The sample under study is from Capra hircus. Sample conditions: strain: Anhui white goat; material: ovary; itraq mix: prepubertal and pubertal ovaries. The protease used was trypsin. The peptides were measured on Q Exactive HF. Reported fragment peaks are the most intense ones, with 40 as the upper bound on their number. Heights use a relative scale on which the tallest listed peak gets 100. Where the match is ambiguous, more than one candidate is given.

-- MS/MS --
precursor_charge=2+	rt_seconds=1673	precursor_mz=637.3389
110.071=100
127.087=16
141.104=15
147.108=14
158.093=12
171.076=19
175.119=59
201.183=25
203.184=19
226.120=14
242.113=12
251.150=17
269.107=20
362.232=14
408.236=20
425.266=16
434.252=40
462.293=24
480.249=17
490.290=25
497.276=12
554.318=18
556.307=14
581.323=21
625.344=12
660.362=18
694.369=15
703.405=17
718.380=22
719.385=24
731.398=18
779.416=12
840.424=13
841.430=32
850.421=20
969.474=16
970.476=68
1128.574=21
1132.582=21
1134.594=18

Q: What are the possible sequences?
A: (+304.21)-EFHMHLR, probability 95%

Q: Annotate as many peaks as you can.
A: [(110.07, "H immonium"), (158.09, "y1-NH3"), (175.12, "y1"), (408.24, "y3-NH3"), (425.27, "y3"), (434.25, "b1"), (556.31, "y4"), (581.32, "b2"), (718.38, "b3"), (840.42, "y6")]

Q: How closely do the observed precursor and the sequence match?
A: m/z calculated: 637.3425. Resulting error: -5.6 ppm.

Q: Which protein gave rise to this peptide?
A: Uncharacterized protein (LOC102189753, A0A452FKE5), residues 813 to 819; the same sequence is also encoded elsewhere (other genes: 1).